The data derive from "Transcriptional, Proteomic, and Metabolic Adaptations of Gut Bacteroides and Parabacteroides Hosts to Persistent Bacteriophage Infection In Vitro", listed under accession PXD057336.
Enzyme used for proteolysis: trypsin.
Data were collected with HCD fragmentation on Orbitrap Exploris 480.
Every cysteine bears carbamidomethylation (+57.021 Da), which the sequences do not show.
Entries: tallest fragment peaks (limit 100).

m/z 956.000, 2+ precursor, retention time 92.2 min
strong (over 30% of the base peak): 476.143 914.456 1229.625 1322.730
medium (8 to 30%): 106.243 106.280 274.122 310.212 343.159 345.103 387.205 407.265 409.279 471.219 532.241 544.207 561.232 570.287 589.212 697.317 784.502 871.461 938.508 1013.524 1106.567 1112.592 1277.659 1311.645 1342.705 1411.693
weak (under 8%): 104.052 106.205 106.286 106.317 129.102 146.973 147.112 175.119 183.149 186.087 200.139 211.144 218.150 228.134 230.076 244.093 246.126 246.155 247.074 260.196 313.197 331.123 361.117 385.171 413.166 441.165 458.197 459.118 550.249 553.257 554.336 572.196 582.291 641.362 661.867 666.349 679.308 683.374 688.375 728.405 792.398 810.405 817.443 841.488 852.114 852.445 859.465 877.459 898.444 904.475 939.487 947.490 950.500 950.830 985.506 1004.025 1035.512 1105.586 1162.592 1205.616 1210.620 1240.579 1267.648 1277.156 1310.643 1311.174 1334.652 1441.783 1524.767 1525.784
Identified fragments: {"175.119": "y1 +R", "985.506": "y9", "1210.620": "y12 +PAG", "1267.648": "y13 +G", "1411.693": "y15 +GS", "1524.767": "y16 +I", "274.122": "b2 +CL", "387.205": "b3 +I", "246.126": "a2"}
Top candidate: CLIIGSGPAGYTAAIYAGR (90%)
Intensity explained: 6%
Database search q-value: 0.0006
Neutral mass: 1909.985 Da
Stretches of unproven order: C1-L2, G5-S6, P8-G10, Y11-G18